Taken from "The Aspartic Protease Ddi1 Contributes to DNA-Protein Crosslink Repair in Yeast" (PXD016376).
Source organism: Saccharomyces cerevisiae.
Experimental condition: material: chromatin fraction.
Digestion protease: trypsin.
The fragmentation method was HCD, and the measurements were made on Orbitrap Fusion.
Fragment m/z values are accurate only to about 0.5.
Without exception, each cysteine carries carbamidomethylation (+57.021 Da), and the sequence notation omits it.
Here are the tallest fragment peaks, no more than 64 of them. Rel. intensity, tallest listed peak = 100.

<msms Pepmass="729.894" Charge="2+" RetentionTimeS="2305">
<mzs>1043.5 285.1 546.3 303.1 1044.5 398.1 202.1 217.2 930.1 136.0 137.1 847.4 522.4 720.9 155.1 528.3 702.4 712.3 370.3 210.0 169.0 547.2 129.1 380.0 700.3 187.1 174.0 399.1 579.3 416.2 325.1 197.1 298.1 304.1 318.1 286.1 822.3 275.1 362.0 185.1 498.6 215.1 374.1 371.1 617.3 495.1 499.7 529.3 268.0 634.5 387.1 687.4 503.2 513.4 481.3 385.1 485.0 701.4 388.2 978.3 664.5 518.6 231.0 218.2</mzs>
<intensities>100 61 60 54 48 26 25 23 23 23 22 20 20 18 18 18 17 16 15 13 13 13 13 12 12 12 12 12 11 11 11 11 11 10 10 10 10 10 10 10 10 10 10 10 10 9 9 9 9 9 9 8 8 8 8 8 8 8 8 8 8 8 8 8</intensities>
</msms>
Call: SNTIPVTSIPSTNK
Estimated confidence: 99%
Chemical formula: C62H107N17O23
Monoisotopic mass: 1457.7726 Da
Bonds covered: 5 of 13
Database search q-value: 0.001
From protein: Mediator of RNA polymerase II transcription subunit 15 (GAL11, P19659)
Ion assignments: 129.1 (y1-H2O) | 174.0 (a2) | 185.1 (b2-NH3) | 202.1 (b2) | 275.1 (a3) | 285.1 (b3-H2O) | 303.1 (b3) | 398.1 (b4-H2O) | 416.2 (b4) | 522.4 (y10++) | 546.3 (y5) | 547.2 (y5 iso1) | 720.9 (p-H2O++) | 847.4 (y8) | 1043.5 (y10) | 1044.5 (y10 iso1)